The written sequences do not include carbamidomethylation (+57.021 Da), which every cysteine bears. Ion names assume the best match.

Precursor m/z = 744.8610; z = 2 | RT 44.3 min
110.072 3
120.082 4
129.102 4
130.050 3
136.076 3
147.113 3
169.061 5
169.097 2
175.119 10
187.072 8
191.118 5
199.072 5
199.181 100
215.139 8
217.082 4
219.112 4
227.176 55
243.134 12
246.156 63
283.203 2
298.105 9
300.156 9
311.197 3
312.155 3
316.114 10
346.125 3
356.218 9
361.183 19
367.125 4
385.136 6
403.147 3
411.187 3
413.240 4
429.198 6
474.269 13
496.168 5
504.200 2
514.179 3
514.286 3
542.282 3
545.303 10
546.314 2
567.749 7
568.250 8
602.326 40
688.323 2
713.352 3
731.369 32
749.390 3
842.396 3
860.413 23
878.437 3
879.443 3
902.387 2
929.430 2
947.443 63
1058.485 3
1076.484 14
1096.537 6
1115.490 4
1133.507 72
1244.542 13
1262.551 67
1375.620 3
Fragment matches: 175.119 is y_1; 246.156 is y_2; 361.183 is y_3; 474.269 is y_4; 545.303 is y_5; 602.326 is y_6; 731.369 is y_7; 860.413 is y_8; 947.443 is y_9; 1076.484 is y_10; 1133.507 is y_11; 1262.551 is y_12; 688.323 is y_13^2; 227.176 is b_2; 356.218 is b_3; 413.240 is b_4; 542.282 is b_5; 713.352 is y_7-H2O; 842.396 is y_8-H2O; 929.430 is y_9-H2O; 1058.485 is y_10-H2O; 1115.490 is y_11-H2O; 1244.542 is y_12-H2O; 199.181 is a_2; 514.286 is a_5; 169.061 is int(EG-H2O); 187.072 is int(EG); 199.072 is int(ES-H2O); 215.139 is int(LE-CO); 217.082 is int(ES); 243.134 is int(LE); 298.105 is int(EGE-H2O); 300.156 is int(LEG); 316.114 is int(EGE); 346.125 is int(ESE); 403.147 is int(EGES); 429.198 is int(LEGE)
Interpretation: LLEGESEEGAIDAR
Confidence: secure
Elemental formula: C61H101N17O26; Precursor mass error: -2.0 ppm; Share of listed intensity explained: 88%; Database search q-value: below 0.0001; Residues whose order the peaks leave open: none

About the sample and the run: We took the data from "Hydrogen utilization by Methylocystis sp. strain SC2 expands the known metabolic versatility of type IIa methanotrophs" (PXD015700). The sample material stems from Methylocystis hydrogenophila. Experimental condition: strain: SC2; material: cells. Protein digestion was performed with trypsin. Mass spectrometer: Q Exactive.